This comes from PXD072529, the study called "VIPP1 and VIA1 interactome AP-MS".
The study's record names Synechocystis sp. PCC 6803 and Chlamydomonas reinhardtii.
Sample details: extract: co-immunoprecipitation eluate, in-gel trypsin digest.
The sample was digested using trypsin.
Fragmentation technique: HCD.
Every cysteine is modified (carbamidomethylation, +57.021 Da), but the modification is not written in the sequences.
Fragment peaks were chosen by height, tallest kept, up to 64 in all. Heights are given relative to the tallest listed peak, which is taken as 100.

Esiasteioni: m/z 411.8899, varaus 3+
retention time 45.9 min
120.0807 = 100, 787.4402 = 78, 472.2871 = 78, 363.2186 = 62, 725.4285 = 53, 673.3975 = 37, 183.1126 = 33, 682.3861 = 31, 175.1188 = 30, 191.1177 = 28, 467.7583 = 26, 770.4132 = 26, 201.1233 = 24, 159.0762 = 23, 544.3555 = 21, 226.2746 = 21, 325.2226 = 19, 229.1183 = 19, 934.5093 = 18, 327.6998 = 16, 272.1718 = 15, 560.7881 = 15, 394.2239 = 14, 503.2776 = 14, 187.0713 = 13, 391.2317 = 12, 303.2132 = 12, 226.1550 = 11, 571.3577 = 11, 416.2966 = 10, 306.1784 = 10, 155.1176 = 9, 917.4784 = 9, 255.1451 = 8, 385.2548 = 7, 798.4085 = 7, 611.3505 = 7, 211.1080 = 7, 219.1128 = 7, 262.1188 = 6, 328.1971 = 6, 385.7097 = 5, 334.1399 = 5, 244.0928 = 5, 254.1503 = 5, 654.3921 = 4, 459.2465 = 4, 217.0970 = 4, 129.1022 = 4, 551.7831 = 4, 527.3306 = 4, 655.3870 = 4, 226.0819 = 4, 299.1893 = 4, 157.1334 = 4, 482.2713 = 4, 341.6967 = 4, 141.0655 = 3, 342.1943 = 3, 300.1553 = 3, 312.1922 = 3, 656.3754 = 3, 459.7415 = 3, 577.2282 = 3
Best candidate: LDAFNEQLKR (confidence 99%)
Mods: none; Elemental formula: C54H88N16O17; Calculated mass: 1232.6513 Da; Error: -2.8 ppm; Intensity explained: 56%; Cleavages seen: 9 of 9; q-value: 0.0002; Observed mass: 1232.648 Da
Annotation:
120.0807  imm. F
159.0762  DA-CO internal
175.1188  y1
187.0713  DA internal
191.1177  AF-CO internal
201.1233  a2
211.1080  b2-H2O
219.1128  AF internal
226.0819  NE-H2O internal
229.1183  b2
244.0928  NE internal
262.1188  FN internal
300.1553  b3
303.2132  y2
328.1971  y5-H2O^2+
334.1399  DAF internal
385.7097  y6-NH3^2+
394.2239  y6^2+
416.2966  y3
459.2465  y7-NH3^2+
467.7583  y7^2+
503.2776  y8^2+
527.3306  y4-NH3
544.3555  y4
551.7831  y9-H2O^2+
560.7881  y9^2+
655.3870  y5-H2O
656.3754  y5-NH3
673.3975  y5
770.4132  y6-NH3
787.4402  y6
917.4784  y7-NH3
934.5093  y7